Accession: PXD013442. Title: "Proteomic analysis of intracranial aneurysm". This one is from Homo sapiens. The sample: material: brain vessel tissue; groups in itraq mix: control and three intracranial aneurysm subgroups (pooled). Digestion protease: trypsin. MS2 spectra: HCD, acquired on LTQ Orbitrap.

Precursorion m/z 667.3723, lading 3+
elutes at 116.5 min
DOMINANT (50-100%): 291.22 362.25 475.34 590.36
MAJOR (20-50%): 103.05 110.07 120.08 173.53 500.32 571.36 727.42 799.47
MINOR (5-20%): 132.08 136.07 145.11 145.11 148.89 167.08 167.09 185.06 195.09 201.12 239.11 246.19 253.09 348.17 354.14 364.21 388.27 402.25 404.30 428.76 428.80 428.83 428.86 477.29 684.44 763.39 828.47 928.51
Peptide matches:
  (itraq4)-LLEALDEMLTHDIAK(itraq4) - 99%
Calculated monoisotopic mass: 1999.0903 Da; Error: +2.4 ppm; Intensity explained: 69%; Backbone bonds with an ion: 11 of 14; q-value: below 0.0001; Source protein: EH domain-containing protein 2 (EHD2, Q9NZN4); Position in protein: 378-392; Organism: Homo sapiens
Labelled peaks: 110.07 imm H; 145.11 intact tag; 239.11 internal TH; 253.09 internal HD; 291.22 y(1); 354.14 internal THD; 362.25 y(2); 364.21 y(5)^2+; 475.34 y(3); 500.32 b(3); 571.36 b(4); 590.36 y(4); 684.44 b(5); 727.42 y(5); 763.39 b(12)^2+; 799.47 b(6); 828.47 y(6); 928.51 b(7)